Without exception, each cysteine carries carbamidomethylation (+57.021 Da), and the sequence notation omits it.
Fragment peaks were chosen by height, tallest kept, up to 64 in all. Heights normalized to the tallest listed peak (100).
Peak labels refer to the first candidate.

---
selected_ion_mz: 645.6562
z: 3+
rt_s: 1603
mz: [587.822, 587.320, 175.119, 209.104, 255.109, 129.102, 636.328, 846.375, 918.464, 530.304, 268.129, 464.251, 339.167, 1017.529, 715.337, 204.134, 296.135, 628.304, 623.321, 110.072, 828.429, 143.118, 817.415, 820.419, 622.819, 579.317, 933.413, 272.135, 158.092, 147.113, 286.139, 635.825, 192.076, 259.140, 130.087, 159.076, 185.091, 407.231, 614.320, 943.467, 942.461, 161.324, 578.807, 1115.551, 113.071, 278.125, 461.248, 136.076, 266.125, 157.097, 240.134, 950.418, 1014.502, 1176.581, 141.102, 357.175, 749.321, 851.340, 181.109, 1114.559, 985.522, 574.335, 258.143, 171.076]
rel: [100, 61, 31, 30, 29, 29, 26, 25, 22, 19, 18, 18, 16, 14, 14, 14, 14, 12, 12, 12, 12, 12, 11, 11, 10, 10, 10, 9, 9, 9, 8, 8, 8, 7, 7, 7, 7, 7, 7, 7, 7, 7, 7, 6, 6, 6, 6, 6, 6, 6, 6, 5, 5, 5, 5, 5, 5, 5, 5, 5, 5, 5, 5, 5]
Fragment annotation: no ion series assigned
Proposed peptide: not identified
Precursor neutral mass: 1933.947 Da

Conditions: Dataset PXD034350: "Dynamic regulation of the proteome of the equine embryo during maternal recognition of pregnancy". organism=Equus caballus. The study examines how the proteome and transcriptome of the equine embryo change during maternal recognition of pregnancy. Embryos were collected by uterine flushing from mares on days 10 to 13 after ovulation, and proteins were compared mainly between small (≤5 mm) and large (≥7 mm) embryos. Sample details: material: embryo (conceptus). Enzyme: trypsin. Recorded with HCD fragmentation (instrument: Q Exactive HF).